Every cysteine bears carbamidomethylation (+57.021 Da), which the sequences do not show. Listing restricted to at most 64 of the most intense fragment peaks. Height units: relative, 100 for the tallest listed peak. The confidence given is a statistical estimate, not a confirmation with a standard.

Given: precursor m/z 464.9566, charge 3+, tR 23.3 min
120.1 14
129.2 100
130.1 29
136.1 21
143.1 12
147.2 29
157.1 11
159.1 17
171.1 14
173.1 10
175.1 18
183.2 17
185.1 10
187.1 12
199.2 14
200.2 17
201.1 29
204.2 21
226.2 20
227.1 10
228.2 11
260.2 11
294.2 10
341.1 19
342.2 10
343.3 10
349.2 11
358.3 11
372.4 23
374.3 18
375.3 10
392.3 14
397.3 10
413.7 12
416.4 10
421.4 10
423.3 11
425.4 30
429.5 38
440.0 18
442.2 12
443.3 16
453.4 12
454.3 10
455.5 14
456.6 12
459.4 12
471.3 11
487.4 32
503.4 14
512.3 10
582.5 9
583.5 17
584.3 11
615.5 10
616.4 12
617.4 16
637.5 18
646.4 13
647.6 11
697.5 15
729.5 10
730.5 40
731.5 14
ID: VKKPENPLIGIGK (confidence 99%)
Modifications: none
Chemical formula: C64H113N17O17
Error: -1.5 ppm
Cleavages seen: 8 of 12
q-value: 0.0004
Observed mass: 1391.848 Da
Order not fixed by the main ion series: V1-K2, K3-P4, P7-L8, G10-I11
Peak annotations: 129.2: y1-H2O; 147.2: y1; 187.1: y2-NH3; 200.2: a2; 204.2: y2; 228.2: b2; 374.3: y4; 453.4: b4; 487.4: y5; 582.5: b5; 583.5: y11++; 697.5: y7

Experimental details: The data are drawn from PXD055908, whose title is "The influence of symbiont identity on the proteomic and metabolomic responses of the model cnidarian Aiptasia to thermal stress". Species of origin: Exaiptasia diaphana. Sample details: material: host tissue fraction (symbionts removed). Cleavage enzyme: trypsin. Fragment spectra were generated by HCD and measured on Orbitrap Fusion Lumos. The fragment scans are low resolution (about ±0.5 m/z).